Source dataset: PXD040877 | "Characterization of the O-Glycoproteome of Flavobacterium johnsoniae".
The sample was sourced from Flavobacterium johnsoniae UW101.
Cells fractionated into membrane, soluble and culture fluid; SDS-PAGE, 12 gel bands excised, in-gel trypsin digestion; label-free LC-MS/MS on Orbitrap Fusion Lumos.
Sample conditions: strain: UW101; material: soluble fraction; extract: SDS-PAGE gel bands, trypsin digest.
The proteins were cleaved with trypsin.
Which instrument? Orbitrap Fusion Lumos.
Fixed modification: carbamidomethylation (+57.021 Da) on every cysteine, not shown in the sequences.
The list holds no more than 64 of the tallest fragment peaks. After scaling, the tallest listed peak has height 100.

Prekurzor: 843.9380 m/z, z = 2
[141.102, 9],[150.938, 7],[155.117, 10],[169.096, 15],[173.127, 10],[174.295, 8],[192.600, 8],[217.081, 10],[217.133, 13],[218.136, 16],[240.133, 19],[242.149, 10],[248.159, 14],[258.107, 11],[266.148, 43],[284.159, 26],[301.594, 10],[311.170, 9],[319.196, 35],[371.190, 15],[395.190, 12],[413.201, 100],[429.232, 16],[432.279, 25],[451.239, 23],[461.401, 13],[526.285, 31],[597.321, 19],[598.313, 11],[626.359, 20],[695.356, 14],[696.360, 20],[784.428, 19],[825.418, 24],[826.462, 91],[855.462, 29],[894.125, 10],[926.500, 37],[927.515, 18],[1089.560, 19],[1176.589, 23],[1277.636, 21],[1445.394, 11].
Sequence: VAPAATSYAAGTPSPAAR[+28.0313] 0.35
Precursor neutral mass: 1685.861 Da
Identified fragments:
626.359 → y6
784.428 → y8
855.462 → y9
926.500 → y10
1089.560 → y11
1176.589 → y12
1277.636 → y13
598.313 → b7